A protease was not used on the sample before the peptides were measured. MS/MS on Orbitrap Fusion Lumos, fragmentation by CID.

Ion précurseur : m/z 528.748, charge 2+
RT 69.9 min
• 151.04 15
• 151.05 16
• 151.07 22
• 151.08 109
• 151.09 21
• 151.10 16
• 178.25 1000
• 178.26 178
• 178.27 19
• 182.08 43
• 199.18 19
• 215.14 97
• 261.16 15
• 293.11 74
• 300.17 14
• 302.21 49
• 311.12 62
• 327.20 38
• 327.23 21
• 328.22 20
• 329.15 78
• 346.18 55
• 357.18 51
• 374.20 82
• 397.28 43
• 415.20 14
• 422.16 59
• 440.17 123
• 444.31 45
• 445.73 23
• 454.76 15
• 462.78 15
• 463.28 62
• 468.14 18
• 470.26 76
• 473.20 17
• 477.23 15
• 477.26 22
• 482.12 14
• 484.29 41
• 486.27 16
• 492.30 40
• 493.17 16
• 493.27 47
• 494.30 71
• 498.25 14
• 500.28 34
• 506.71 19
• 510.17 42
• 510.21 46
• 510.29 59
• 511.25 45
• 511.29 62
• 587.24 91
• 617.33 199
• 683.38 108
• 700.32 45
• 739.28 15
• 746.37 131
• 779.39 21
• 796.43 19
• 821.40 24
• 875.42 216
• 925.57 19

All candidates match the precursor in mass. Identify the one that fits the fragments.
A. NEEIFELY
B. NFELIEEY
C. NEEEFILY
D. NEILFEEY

D

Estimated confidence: 0.99
Peak assignments: 182.08: y1, 293.11: y2-H2O, 311.12: y2, 357.18: b3, 422.16: y3-H2O, 440.17: y3, 470.26: b4, 587.24: y4, 617.33: b5, 700.32: y5, 746.37: b6, 875.42: b7